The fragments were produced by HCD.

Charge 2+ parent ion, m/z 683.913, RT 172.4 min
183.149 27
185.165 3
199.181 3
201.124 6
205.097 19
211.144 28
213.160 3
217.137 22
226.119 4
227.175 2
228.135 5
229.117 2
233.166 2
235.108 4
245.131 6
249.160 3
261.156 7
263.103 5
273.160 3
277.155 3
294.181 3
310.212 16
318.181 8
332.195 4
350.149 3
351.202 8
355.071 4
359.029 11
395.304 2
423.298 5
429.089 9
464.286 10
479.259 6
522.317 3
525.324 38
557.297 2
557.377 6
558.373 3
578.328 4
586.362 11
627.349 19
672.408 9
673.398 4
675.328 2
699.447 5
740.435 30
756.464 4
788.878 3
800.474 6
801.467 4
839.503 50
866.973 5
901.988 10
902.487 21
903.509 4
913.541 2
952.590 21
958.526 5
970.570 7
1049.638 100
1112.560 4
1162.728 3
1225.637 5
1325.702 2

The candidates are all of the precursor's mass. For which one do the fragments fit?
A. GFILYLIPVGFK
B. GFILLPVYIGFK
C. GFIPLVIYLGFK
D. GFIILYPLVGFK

GFIPLVIYLGFK, option C. How many b and y ions match? 7 for A, 9 for B, 12 for C and 7 for D.

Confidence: 99%
Explained peaks:
183.149 internal IP-CO
185.165 internal LV-CO
205.097 b2
211.144 internal IP
213.160 internal LV
277.155 y2-NH3
294.181 y2
310.212 internal PLV
318.181 b3
351.202 y3
423.298 internal IPLV
464.286 y4
525.324 y9 2+
586.362 internal PLVIY
627.349 y5
699.447 internal PLVIYL
740.435 y6
839.503 y7
952.590 y8
1049.638 y9
1162.728 y10